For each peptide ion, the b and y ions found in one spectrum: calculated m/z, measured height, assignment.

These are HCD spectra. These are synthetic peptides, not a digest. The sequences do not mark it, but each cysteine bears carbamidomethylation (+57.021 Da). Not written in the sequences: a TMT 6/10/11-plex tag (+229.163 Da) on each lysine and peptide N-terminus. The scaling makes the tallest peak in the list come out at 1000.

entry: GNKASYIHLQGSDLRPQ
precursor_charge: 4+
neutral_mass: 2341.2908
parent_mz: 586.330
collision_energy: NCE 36
masses: [147.076, 244.129, 379.750, 400.230, 415.268, 443.927, 458.784, 481.622, 507.272, 513.314, 524.308, 540.316, 543.316, 572.326, 575.802, 596.858, 610.669, 628.341, 665.388, 700.397, 715.373, 721.930, 772.395, 900.453, 1013.537, 1079.625, 1192.709]
heights: [40, 110, 20, 20, 20, 190, 150, 40, 10, 300, 80, 700, 10, 20, 30, 1000, 100, 20, 190, 20, 30, 30, 280, 170, 90, 20, 20]
label: ["y1", "y2", "b3++", "y3", "b4++", "b8+++", "b5++", "b9+++", "y9++", "y4", "b10+++", "b6++", "b11+++", "b12+++", "y10++", "b7++", "b13+++", "y5", "b8++", "b15+++", "y6", "b9++", "y7", "y8", "y9", "b6", "b7"]

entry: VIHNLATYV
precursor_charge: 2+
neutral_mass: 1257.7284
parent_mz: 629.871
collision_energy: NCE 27
masses: [281.150, 347.216, 382.197, 403.758, 439.276, 442.323, 453.234, 489.800, 571.332, 579.382, 693.424, 806.509, 877.546, 978.593]
heights: [179, 464, 71, 714, 1000, 71, 36, 893, 214, 107, 71, 107, 143, 54]
label: ["y2", "b4++", "y3", "b5++", "b6++", "b2", "y4", "b7++", "b8++", "b3", "b4", "b5", "b6", "b7"]

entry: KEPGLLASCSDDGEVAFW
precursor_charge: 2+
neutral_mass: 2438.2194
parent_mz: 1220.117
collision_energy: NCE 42
masses: [205.097, 352.166, 587.428, 707.910, 716.471, 751.426, 808.940, 813.523, 866.453, 870.545, 894.964, 959.485, 983.629, 1096.713, 1167.750, 1254.782]
heights: [420, 188, 928, 130, 1000, 58, 304, 58, 377, 348, 217, 130, 536, 391, 232, 58]
label: ["y1", "y2", "b1", "b9++", "b2", "b10++", "b11++", "b3", "b12++", "b4", "b13++", "b14++", "b5", "b6", "b7", "b8"]

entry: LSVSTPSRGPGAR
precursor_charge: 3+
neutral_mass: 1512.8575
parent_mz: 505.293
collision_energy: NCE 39
masses: [175.119, 200.619, 229.130, 246.156, 303.178, 307.180, 343.254, 399.222, 400.230, 430.286, 449.746, 457.252, 493.262, 529.355, 542.797, 557.825, 586.313, 616.387, 634.862, 670.380, 717.434, 797.438, 901.519]
heights: [1000, 68, 57, 23, 68, 80, 420, 318, 318, 761, 68, 898, 148, 659, 125, 91, 739, 852, 250, 545, 443, 80, 34]
label: ["y1", "y4++", "y5++", "y2", "y3", "y6++", "b1", "y8++", "y4", "b2", "y9++", "y5", "y10++", "b3", "y11++", "b9++", "y12++", "b4", "b11++", "b12++", "b5", "y8", "b7"]

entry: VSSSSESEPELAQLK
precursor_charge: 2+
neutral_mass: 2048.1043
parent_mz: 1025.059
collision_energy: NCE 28
masses: [329.239, 376.276, 416.271, 489.360, 503.303, 514.321, 590.335, 617.418, 677.367, 688.456, 801.540, 806.409, 893.441, 930.582, 1022.484, 1027.635, 1119.537, 1156.677, 1243.710, 1248.579, 1361.663, 1372.752, 1432.700, 1459.784, 1546.816, 1560.759, 1633.848, 1673.843, 1720.880]
heights: [780, 980, 300, 510, 200, 20, 210, 480, 150, 370, 230, 410, 190, 30, 1000, 980, 20, 70, 160, 120, 80, 30, 80, 40, 40, 50, 20, 40, 50]
label: ["b1", "y1", "b2", "y2", "b3", "y7++", "b4", "y3", "b5", "y4", "y5", "b6", "b7", "y6", "b8", "y7", "b9", "y8", "y9", "b10", "b11", "y10", "b12", "y11", "y12", "b13", "y13", "b14", "y14"]

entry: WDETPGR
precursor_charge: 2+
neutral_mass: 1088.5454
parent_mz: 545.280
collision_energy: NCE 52
masses: [175.119, 232.140, 329.193, 416.250, 430.241, 531.276, 559.283, 660.319, 674.310, 761.367]
heights: [816, 71, 510, 184, 194, 1000, 214, 296, 41, 31]
label: ["y1", "y2", "y3", "b1", "y4", "b2", "y5", "b3", "y6", "b4"]

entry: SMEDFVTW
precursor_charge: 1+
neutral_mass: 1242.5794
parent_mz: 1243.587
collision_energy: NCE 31
masses: [306.145, 317.202, 448.243, 577.285, 692.312, 839.381, 938.449, 1039.497]
heights: [10, 90, 80, 120, 1000, 650, 420, 180]
label: ["y2", "b1", "b2", "b3", "b4", "b5", "b6", "b7"]

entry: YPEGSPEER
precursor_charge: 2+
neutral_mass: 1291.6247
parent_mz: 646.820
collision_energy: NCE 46
masses: [175.119, 304.162, 393.234, 433.204, 490.286, 530.257, 617.289, 619.329, 674.310, 676.350, 763.382, 803.353, 900.406, 989.478]
heights: [1000, 570, 660, 20, 20, 210, 50, 120, 380, 190, 190, 80, 370, 10]
label: ["y1", "y2", "b1", "y3", "b2", "y4", "y5", "b3", "y6", "b4", "b5", "y7", "y8", "b7"]

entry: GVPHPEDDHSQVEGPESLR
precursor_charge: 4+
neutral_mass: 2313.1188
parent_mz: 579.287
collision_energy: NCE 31
masses: [175.119, 301.169, 310.690, 375.235, 386.260, 434.209, 476.895, 481.251, 483.313, 509.918, 538.764, 552.932, 565.592, 571.939, 601.330, 607.294, 620.372, 650.810, 658.352, 714.839, 787.394, 847.884, 886.463, 1014.521]
heights: [170, 140, 290, 170, 670, 310, 990, 80, 280, 360, 430, 440, 270, 100, 410, 320, 780, 290, 1000, 190, 1000, 930, 490, 80]
label: ["y1", "y5++", "b4++", "y3", "b2", "b10+++", "b11+++", "b7++", "b3", "b12+++", "b8++", "b13+++", "y15+++", "b14+++", "y5", "b9++", "b4", "b10++", "y6", "b11++", "y7", "y15++", "y8", "y9"]

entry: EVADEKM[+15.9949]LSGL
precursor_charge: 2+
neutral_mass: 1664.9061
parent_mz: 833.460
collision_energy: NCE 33
masses: [359.213, 458.281, 529.318, 565.827, 639.344, 644.345, 695.886, 739.402, 767.913, 773.388, 893.533, 1022.575, 1130.646, 1137.602, 1208.639, 1307.708]
heights: [550, 370, 160, 300, 350, 1000, 440, 500, 240, 240, 70, 230, 40, 50, 80, 90]
label: ["b1", "b2", "b3", "b6++", "b7++", "b4", "b8++", "b9++", "b10++", "b5", "y6", "y7", "b6", "y8", "y9", "y10"]

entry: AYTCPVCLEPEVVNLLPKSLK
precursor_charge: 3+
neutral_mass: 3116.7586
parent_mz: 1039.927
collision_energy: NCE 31
masses: [301.207, 376.276, 464.271, 489.360, 515.855, 565.318, 572.397, 576.392, 628.939, 685.960, 725.349, 735.495, 785.029, 898.076, 921.470, 962.598, 1019.140, 1030.703, 1081.501, 1143.786, 1194.585, 1197.216, 1256.871, 1277.231, 1323.627, 1370.914, 1469.982]
heights: [110, 280, 110, 70, 460, 100, 160, 90, 70, 110, 330, 80, 90, 420, 250, 140, 140, 1000, 170, 350, 220, 210, 70, 100, 810, 190, 110]
label: ["b1", "y1", "b2", "y2", "y5++", "b3", "y6++", "y3", "y7++", "y8++", "b4", "y9++", "y10++", "y12++", "b6", "y13++", "y14++", "y5", "b7", "y6", "b8", "y17++", "y7", "y18++", "b9", "y8", "y9"]

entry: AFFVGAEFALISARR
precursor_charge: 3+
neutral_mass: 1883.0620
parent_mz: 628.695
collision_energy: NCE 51
masses: [175.119, 301.207, 301.690, 331.220, 358.232, 402.257, 448.276, 467.285, 489.289, 595.344, 602.373, 694.413, 715.457, 751.434, 786.494, 822.471, 951.514, 1098.582]
heights: [760, 710, 20, 20, 20, 20, 1000, 10, 60, 930, 30, 220, 20, 480, 10, 170, 110, 10]
label: ["y1", "b1", "y5++", "y2", "y6++", "y3", "b2", "y8++", "y4", "b3", "y5", "b4", "y6", "b5", "y7", "b6", "b7", "b8"]